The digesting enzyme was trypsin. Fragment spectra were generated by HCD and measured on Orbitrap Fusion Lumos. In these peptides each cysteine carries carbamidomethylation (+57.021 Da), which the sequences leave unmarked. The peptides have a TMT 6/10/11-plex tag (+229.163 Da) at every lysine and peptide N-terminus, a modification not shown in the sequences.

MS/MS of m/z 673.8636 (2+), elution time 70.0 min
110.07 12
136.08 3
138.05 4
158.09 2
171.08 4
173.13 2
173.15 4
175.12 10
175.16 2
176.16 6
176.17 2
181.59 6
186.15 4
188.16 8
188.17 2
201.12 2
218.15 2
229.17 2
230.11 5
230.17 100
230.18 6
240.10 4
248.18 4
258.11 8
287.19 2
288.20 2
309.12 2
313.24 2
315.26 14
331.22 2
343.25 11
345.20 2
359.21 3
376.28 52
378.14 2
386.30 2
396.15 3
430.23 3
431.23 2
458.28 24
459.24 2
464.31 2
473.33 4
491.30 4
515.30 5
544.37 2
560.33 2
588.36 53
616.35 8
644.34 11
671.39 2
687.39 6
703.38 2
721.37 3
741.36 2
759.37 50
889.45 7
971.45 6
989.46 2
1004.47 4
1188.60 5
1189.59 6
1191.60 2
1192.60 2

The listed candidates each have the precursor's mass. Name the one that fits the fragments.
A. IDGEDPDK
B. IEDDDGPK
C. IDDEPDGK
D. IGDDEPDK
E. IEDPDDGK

Best fit: A

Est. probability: 99%
Ion assignments: cleaved tag (230.17) | a1 (315.26) | b1 (343.25) | y1 (376.28) | b2 (458.28) | y2 (491.30) | b3 (515.30) | y3 (588.36) | a4 (616.35) | b4 (644.34) | y4 (703.38) | b5-H2O (741.36) | b5 (759.37) | y6 (889.45) | b7 (971.45) | y7 (1004.47)